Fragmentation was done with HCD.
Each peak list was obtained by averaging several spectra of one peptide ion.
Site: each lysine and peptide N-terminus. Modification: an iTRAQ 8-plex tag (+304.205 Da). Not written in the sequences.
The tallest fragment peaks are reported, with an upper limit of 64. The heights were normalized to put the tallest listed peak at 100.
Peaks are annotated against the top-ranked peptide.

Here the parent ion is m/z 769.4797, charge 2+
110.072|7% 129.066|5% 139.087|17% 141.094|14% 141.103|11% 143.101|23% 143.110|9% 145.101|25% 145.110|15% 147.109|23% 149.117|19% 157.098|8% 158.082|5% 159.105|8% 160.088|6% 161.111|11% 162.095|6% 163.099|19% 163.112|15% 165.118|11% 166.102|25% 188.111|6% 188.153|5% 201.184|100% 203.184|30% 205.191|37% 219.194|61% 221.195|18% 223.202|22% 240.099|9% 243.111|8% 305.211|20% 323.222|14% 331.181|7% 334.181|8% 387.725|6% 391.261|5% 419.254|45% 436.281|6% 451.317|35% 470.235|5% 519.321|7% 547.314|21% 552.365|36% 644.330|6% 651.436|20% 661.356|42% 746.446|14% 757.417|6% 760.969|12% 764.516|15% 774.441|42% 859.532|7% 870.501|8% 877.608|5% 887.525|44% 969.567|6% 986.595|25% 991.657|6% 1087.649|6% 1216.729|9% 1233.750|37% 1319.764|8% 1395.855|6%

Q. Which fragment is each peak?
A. y1 = 451.32 | y2 = 552.37 | y3 = 651.44 | y4 = 764.52 | y5 = 877.61 | b1 = 419.25 | b2 = 547.31 | b3 = 661.36 | b4 = 774.44 | b5 = 887.53 | b6 = 986.60 | b7 = 1087.65 | b3-NH3 = 644.33 | b4-NH3 = 757.42 | b5-NH3 = 870.50 | b6-NH3 = 969.57 | a1 = 391.26 | a2 = 519.32 | a4 = 746.45 | a5 = 859.53 | precursor-NH3^2 = 760.97 | tag ion = 305.21

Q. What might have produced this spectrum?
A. NQNLLVTK
Probability: 99%
Also possible: none close

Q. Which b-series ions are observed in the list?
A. b1, b2, b3, b4, b5, b6 and b7.

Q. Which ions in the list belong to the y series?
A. y1, y2, y3, y4 and y5.

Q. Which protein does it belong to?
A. Ribonucleoside-diphosphate reductase 1 subunit alpha (nrdA, P00452), residues 2 to 9.